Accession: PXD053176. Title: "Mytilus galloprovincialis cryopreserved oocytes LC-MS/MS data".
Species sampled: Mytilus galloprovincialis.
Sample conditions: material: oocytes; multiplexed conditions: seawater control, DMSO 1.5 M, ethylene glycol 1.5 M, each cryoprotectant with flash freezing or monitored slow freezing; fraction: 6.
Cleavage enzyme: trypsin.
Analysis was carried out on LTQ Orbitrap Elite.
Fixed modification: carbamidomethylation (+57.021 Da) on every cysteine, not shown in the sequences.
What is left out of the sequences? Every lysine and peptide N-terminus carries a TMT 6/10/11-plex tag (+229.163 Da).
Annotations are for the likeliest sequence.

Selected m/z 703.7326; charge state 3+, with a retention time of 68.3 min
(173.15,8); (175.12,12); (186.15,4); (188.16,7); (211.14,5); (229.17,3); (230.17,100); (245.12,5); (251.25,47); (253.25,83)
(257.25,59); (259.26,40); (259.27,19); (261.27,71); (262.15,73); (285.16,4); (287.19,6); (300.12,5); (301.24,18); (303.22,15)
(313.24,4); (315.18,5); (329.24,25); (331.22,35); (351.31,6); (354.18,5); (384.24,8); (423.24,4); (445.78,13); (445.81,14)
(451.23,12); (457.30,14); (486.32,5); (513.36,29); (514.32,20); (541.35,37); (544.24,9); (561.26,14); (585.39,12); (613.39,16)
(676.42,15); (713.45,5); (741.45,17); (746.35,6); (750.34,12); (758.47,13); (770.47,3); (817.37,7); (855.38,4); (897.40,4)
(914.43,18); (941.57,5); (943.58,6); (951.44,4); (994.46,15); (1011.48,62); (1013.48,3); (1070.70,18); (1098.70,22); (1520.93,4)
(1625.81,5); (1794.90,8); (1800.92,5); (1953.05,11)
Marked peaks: 175.12 [y1 +R] | 262.15 [y2 +S] | 561.26 [y5 +PSD] | 746.35 [y7 +GQ] | 817.37 [y8 +A] | 914.43 [y9 +P] | 1011.48 [y10 +P] | 329.24 [b1 +V] | 457.30 [b2 +Q] | 514.32 [b3 +G] | 613.39 [b4 +V] | 741.45 [b5 +Q] | 1098.70 [b6 +K] | 245.12 [y2-NH3] | 544.24 [y5-NH3] | 897.40 [y9-NH3] | 994.46 [y10-NH3] | 301.24 [a1] | 486.32 [a3] | 585.39 [a4] | 713.45 [a5] | 285.16 [internal QGV] | 300.12 [internal PSD] | 354.18 [internal PAGQ] | 451.23 [internal PPAGQ] | 230.17 [intact tag]
Likeliest peptide: VQGVQKPPAGQPSDSR
Probability: 99%
Mods: only the fixed ones; Mass error: +0.7 ppm; Share of listed intensity explained: 44%; Backbone bonds with an ion: 12 of 15; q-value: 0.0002; From protein: Uncharacterized protein (MGAL_10B060904, A0A8B6ECQ5); Residues: 439-454; Observed mass: 2108.176 Da